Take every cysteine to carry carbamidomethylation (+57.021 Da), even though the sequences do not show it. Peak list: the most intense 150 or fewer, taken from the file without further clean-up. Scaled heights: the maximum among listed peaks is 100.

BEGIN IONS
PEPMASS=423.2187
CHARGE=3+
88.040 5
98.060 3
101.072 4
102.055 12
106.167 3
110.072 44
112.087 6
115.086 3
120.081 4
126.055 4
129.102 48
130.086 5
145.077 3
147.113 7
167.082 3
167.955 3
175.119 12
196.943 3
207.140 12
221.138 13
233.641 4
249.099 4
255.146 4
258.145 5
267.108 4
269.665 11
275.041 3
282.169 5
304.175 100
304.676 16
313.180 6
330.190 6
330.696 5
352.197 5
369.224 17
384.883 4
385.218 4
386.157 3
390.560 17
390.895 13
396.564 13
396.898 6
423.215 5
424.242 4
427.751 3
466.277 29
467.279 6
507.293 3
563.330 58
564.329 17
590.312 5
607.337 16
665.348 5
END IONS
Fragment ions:
304.175  b(5)-H3PO4++
563.330  y(5)+
466.277  y(4)+
369.224  y(3)+
390.560  prec-H3PO4+++
564.329  y(5)+ isotope
607.337  b(5)-H3PO4+
304.676  b(5)-H3PO4++ isotope
221.138  b(3)++
390.895  prec-H3PO4+++ isotope
175.119  y(1)+
269.665  b(4)++
112.087  immonium R-NH3
467.279  y(4)+ isotope
282.169  y(5)++
423.215  prec+++
352.197  y(3)-NH3+
101.072  immonium Q
255.146  y(2)-NH3+
233.641  y(4)++
Match: RRQPS[Phospho]PPPPR
Confidence: near certain, 99%
Modified residues: phosphorylation on S5
Chemical formula: C51H87N20O16P
Calculated mass: 1266.6347 Da
Precursor error: -0.3 ppm
Explained intensity: 59%
Cleavages seen: 6 of 9

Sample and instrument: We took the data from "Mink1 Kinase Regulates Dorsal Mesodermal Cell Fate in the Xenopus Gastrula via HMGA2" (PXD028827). Sample from Xenopus tropicalis. Experimental condition: material: whole embryo lysate, soluble fraction; genotype: wild type; treatment: uninjected control; time: stage 10. Acquisition was done on LTQ Orbitrap Elite.